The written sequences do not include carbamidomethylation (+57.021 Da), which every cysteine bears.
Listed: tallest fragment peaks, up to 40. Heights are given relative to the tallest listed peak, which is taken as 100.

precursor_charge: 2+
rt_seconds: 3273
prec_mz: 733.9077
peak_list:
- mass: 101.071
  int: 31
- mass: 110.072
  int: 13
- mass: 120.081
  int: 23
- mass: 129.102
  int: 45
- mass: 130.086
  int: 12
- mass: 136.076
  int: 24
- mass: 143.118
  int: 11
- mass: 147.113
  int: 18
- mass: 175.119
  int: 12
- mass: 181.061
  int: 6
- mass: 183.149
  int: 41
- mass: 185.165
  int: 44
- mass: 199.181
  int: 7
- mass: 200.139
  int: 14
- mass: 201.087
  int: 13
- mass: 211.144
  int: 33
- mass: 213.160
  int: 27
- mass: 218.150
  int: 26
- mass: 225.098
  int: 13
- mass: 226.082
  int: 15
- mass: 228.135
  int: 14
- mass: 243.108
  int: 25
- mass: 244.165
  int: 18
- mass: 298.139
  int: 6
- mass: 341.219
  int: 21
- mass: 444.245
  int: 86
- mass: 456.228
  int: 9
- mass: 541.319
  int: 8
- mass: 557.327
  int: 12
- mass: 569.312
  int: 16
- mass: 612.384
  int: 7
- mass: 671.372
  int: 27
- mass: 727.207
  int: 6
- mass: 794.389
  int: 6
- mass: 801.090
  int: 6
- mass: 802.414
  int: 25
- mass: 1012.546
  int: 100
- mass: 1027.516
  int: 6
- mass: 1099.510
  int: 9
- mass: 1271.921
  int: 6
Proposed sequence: IVQNPLMNLPEAK
ID confidence: confident, 99%
Next best: none close
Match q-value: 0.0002
Species: Schistosoma mansoni
Order not shown by the fragments: I1-V2, P5-L6, P10-E11
Explained peaks: Q immonium at 101.071, y1-H2O at 129.102, y1-NH3 at 130.086, y1 at 147.113, int(PL-CO) at 183.149, a2 at 185.165, y2-H2O at 200.139, int(EA) at 201.087, int(PL) at 211.144, b2 at 213.160, y2 at 218.150, int(VQ) at 228.135, int(QN) at 243.108, int(PEA) at 298.139, b3 at 341.219, y4 at 444.245, int(NPLM) at 456.228, y5 at 557.327, int(PLMNL) at 569.312, y6 at 671.372, y7 at 802.414, y9 at 1012.546

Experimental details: Sample source (organism): Schistosoma mansoni. Conditions of this sample: material: esophageal fragment; time: adult, 45 days after mouse infection. Proteins were cut into peptides with trypsin.